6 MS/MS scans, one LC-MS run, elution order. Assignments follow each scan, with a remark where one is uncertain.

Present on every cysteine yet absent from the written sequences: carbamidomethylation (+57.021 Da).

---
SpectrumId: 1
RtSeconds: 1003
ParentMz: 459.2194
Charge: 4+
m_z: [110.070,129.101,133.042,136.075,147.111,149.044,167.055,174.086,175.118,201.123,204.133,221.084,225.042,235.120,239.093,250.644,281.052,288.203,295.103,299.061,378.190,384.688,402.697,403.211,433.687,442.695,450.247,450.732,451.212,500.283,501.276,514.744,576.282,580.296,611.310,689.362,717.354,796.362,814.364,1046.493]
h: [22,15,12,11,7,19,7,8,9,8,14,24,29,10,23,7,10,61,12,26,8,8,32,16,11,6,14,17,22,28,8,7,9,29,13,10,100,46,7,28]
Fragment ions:
175.118 y(1) +R
288.203 y(2) +L
500.283 y(4) +PD
250.644 y(4)²⁺
235.120 b(2) +HP
450.247 b(4) +SK
1046.493 b(10)
611.310 y(5)-NH3
514.744 b(10)-H2O²⁺
110.070 imm. H
133.042 imm. C(cam)
Ranked matches:
1. HPSKPEPSGECQPDLR, very likely
PTMs: only the fixed ones | Elemental formula: C76H120N24O27S | Mass error: +0.5 ppm | Bonds covered: 6 of 15 | Protein's organism: Drosophila melanogaster | Order not fixed by the main ion series: H1-P2, S3-K4, P5-E10, C11-Q12, P13-D14

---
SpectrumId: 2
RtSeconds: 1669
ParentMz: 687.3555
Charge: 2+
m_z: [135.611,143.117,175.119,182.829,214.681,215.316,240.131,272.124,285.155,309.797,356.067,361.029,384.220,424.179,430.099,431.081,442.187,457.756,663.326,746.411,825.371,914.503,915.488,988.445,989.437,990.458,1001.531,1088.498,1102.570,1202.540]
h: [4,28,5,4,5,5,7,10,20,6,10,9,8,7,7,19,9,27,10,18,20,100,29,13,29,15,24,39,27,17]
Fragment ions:
175.119 y(1) +R
746.411 y(8)
914.503 y(10) +PA
457.756 y(10)²⁺
1001.531 y(11) +S
1102.570 y(12) +T
272.124 b(3) +DGV
442.187 b(5)-H2O
Ranked matches:
1. DGVTSPAGSTAAALR, very likely
PTMs: none | Elemental formula: C56H96N18O22 | Mass error: +1.3 ppm | Bonds covered: 5 of 14 | Protein's organism: Drosophila melanogaster | Order not fixed by the main ion series: D1-V3, P6-A7, G8-L14

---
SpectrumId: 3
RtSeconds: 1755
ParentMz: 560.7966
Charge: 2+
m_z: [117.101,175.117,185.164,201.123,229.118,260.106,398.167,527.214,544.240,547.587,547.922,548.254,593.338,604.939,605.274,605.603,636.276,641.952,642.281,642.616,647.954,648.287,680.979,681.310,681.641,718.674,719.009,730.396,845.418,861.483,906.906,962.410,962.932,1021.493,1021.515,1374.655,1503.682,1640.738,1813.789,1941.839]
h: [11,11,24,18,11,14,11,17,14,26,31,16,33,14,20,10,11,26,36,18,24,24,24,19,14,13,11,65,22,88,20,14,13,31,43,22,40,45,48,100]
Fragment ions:
861.483 y(8)
1021.515 y(9) +C
260.106 b(2) +VC
Ranked matches:
1. VCGCSVVVIK, toss-up
Probably mixed in: VQDNSVLVEGNHEEREDDHGFITR [z=5] - y(1) 175.117, b(5) 544.240, y(5) 593.338, y(6) 730.396, y(12) 1503.682, y(13) 1640.738

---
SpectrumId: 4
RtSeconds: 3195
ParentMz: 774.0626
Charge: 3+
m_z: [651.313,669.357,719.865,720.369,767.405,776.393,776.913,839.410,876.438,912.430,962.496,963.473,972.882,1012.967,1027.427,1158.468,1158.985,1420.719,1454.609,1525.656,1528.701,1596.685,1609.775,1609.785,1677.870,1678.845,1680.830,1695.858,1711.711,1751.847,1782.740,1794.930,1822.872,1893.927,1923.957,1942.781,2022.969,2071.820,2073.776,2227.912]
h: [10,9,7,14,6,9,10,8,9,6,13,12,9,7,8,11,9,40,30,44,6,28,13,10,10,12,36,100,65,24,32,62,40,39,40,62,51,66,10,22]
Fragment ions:
1609.785 y(15)
1680.830 y(16) +A
1751.847 y(17) +A
876.438 y(17)²⁺
1822.872 y(18) +A
1893.927 y(19) +A
2022.969 y(20) +E
Ranked matches:
1. LAIEAAAAEAADDESHPTGIVLR, toss-up
2. LALEAAAAEAADDESHPTGIVLR, toss-up
The sequence fits with Ile and with Leu.

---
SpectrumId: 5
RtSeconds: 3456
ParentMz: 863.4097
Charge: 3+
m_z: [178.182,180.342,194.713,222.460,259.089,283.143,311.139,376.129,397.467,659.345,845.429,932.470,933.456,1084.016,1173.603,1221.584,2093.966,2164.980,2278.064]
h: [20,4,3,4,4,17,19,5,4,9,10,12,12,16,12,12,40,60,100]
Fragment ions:
659.345 y(6)
845.429 y(7) +W
932.470 y(8) +S
2093.966 y(19)
2164.980 y(20) +A
2278.064 y(21) +L
311.139 b(2) +FY
283.143 a(2)
Ranked matches:
1. FYLASARPEGQDSSFSWNDLAAR, very likely
PTMs: none | Elemental formula: C115H166N32O37 | Mass error: -0.7 ppm | Bonds covered: 6 of 22 | Protein's organism: Drosophila melanogaster | Order not fixed by the main ion series: F1-Y2, S5-F15, N18-R23

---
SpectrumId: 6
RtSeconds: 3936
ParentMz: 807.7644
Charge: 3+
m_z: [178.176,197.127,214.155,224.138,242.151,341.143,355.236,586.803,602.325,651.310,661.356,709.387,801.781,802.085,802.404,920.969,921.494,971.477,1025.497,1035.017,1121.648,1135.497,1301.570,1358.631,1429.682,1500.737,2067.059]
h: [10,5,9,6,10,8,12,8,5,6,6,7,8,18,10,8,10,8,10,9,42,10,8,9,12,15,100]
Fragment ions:
586.803 y(10)²⁺
1429.682 y(13) +AAD
1500.737 y(14) +A
920.969 y(17)²⁺ +NLL
2067.059 y(19) +PE
242.151 b(2) +QL
355.236 b(3) +L
1025.497 y(19)-NH3²⁺
224.138 b(2)-H2O
214.155 a(2)
802.085 precursor-NH3³⁺
341.143 int(PEN)
Ranked matches:
1. QLLPENLLAAADGNDHIQTIFK, very likely
PTMs: none | Elemental formula: C108H173N29O34 | Mass error: +0.6 ppm | Bonds covered: 6 of 21 | Order not fixed by the main ion series: Q1-L2, P4-E5, N6-L8, A10-D12, G13-K22

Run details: The sample was obtained from Drosophila melanogaster. Experimental condition: strain: S2 cells; material: nuclear extract; extract: immunoprecipitation eluate. The digesting enzyme was trypsin. Acquisition was done on Orbitrap Fusion Lumos.